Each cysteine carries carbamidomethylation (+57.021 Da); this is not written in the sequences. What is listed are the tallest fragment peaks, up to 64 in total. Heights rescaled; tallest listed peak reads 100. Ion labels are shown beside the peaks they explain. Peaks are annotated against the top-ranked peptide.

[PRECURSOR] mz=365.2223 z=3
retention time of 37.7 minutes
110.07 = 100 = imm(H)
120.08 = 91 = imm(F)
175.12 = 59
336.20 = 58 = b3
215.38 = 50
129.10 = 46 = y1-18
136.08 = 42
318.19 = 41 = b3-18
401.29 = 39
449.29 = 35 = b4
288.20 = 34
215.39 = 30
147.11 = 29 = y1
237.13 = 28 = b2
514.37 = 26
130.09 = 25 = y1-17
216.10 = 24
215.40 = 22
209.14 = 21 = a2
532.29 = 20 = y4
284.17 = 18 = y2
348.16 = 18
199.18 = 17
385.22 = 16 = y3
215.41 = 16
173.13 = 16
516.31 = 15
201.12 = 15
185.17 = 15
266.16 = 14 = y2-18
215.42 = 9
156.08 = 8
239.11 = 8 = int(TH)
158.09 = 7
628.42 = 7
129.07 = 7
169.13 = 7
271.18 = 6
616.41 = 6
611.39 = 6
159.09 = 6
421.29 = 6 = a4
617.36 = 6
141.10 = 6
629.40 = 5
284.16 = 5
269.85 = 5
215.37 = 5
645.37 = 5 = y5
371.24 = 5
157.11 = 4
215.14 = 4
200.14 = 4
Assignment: HVVILFTHK, very strong, 99%
Modifications: none
Elemental formula: C53H84N14O11
Monoisotopic mass: 1092.6444 Da
Explained intensity: 50%
From protein: GTPase IMAP family member 5 (GIMAP5, Q96F15)
Protein positions: 145-153
Measured neutral mass: 1092.645 Da
Residues whose order the peaks leave open: H1-V2

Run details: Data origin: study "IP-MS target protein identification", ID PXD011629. Proteins were proteolysed with trypsin. The spectra were recorded with HCD fragmentation.